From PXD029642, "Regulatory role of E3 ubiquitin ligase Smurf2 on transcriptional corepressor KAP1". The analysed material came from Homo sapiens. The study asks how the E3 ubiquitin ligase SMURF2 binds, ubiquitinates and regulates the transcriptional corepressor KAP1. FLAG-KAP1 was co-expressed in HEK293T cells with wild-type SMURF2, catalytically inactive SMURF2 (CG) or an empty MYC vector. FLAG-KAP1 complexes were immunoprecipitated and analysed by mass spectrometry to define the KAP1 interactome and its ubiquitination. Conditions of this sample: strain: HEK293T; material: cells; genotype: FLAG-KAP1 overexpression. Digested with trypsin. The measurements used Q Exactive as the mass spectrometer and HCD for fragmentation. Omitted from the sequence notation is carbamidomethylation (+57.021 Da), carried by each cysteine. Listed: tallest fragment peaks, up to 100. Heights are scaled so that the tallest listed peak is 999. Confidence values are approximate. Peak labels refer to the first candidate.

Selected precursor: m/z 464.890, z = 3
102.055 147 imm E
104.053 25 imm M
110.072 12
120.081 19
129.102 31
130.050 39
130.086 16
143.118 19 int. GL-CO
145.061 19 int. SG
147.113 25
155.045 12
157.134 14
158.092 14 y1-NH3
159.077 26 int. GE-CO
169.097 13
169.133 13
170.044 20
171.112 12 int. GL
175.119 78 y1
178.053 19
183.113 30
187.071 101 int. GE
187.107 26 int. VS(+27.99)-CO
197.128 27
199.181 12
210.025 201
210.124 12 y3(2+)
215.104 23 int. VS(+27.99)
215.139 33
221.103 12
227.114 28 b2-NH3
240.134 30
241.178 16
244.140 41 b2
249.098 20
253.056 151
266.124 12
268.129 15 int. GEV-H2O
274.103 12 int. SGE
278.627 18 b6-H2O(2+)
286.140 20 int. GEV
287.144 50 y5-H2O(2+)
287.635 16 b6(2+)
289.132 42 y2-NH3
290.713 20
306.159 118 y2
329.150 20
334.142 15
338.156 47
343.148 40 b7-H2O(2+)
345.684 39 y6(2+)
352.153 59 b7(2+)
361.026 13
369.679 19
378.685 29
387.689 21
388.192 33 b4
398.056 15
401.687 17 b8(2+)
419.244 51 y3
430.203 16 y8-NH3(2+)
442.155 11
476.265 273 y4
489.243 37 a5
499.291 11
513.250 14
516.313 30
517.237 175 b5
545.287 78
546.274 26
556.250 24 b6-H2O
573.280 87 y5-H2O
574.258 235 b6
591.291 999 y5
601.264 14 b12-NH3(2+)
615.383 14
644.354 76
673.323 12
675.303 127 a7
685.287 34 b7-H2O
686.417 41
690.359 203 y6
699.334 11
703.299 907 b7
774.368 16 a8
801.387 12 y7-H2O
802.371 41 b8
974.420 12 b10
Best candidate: SRSGEGEVS(+27.99)GLMR
ID confidence: very likely
Modified residues: formylation on S9; Theoretical neutral mass: 1391.6463 Da; Protein match: Transcription intermediary factor 1-beta (TRIM28, Q13263); Measured neutral mass: 1391.648 Da